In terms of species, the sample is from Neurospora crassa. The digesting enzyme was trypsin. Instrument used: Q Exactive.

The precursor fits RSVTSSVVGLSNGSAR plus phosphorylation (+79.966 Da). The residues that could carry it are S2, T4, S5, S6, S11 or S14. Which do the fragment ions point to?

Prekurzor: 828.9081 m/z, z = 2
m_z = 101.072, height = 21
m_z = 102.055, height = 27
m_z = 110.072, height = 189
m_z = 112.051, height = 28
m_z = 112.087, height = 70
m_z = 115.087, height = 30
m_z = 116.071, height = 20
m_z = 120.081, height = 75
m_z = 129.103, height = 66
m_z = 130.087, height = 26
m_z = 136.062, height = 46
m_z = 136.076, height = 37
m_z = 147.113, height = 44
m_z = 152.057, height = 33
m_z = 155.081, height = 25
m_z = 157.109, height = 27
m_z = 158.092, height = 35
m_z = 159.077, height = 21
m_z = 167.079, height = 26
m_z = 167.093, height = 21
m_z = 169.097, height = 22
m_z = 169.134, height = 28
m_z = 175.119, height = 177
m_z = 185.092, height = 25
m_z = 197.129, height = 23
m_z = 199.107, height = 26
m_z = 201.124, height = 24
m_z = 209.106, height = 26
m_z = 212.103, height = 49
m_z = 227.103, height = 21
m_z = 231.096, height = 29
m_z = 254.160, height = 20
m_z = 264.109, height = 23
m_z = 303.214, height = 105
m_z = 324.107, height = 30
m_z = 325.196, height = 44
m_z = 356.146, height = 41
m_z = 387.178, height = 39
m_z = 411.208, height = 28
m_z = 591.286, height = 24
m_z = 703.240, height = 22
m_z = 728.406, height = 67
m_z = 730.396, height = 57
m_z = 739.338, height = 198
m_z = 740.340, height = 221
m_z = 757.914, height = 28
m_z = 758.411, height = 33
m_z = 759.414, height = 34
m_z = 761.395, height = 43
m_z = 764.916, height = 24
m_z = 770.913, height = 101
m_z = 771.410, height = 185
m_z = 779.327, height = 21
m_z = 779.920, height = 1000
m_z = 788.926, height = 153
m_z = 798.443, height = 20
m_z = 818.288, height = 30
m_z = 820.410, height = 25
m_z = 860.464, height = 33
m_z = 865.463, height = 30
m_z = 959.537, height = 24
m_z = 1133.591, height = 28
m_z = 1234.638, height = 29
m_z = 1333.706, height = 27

Site = S2; peptide = RS[Phospho]VTSSVVGLSNGSAR. A modification at S2 accounts for b2 at 324.107, y13 at 1234.638 and y14 at 1333.706, whereas one at T4 does not. Judged by b2 at 324.107, y12 at 1133.591 and y13 at 1234.638, the fit is to S2 and not to S5. Modification at S2 explains b2 at 324.107, y12 at 1133.591 and y13 at 1234.638; modification at S6 does not.

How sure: very high, 99%
Matched peaks: 112.087 = imm(R-NH3); 157.109 = y1-H2O; 158.092 = y1-NH3; 175.119 = y1; 324.107 = b2; 325.196 = b3-H3PO4; 591.286 = y6; 761.395 = y8; 779.920 = prec-H3PO4++; 798.443 = b8-H3PO4; 860.464 = y9; 959.537 = y10; 1133.591 = y12; 1234.638 = y13; 1333.706 = y14